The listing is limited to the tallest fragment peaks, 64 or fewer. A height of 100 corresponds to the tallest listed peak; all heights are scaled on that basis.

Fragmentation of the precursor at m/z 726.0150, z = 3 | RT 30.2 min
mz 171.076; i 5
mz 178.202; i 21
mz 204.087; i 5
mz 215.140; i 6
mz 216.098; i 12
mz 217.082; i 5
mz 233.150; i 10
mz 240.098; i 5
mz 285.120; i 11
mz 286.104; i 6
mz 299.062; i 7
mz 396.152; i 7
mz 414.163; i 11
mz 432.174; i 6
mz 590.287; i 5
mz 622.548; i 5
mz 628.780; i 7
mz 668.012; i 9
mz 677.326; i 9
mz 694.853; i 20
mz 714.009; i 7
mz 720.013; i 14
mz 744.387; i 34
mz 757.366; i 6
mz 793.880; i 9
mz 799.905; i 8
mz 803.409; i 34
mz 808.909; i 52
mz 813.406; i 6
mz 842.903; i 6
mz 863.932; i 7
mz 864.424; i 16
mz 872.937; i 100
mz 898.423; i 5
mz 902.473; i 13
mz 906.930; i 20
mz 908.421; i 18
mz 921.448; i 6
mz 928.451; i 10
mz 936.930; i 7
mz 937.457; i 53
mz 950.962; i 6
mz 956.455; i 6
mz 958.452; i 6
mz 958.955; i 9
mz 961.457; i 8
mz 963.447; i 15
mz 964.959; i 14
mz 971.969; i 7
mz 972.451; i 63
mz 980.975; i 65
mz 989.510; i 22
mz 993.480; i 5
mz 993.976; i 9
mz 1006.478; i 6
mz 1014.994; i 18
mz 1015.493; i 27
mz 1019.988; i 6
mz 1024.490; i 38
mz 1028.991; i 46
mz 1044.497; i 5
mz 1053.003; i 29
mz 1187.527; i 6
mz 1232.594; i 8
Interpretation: AGSSEQEVRGGESVGRPEMLT (prob. 0.99)
Modified residues: none
Molecular formula: C87H146N28O35S
Monoisotopic mass: 2175.0226 Da
Bonds covered: 16 of 20
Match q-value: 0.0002
Source protein: D-cysteine desulfhydrase (LOC112292456, A0A2K1JDW4)
Measured neutral mass: 2175.023 Da
Residues whose order the peaks leave open: G10-E12, G15-R16, P17-E18
Annotated peaks:
m/z 872.937: y16++
m/z 980.975: y18++
m/z 972.451: b19++
m/z 937.457: y17++
m/z 808.909: y15++
m/z 1028.991: b20++
m/z 1024.490: y19++
m/z 803.409: y7
m/z 744.387: y14++
m/z 1053.003: y20++
m/z 1015.493: y19-H2O++
m/z 989.510: y9
m/z 906.930: b18++
m/z 694.853: y13++
m/z 864.424: y16-NH3++
m/z 963.447: b19-H2O++
m/z 720.013: prec-H2O+++
m/z 902.473: y8
m/z 216.098: b3
m/z 285.120: b4-H2O
m/z 414.163: b5-H2O
m/z 928.451: y17-H2O++
m/z 233.150: y2
m/z 793.880: b16++
m/z 799.905: y15-H2O++
m/z 1232.594: y12
m/z 628.780: b13-H2O++
m/z 971.969: y18-H2O++
m/z 863.932: y16-H2O++
m/z 1019.988: b20-H2O++
m/z 432.174: b5
m/z 1187.527: b12
m/z 215.140: y2-H2O
m/z 1044.497: y20-NH3++
m/z 590.287: y5
m/z 898.423: b18-NH3++
m/z 217.082: internal SE

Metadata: Sample species: Physcomitrium patens. The sample: material: gametophore; extract: endogenous peptides. Which protease was used? None; the peptides were measured undigested. Note that the data were acquired on Q Exactive HF with HCD fragmentation.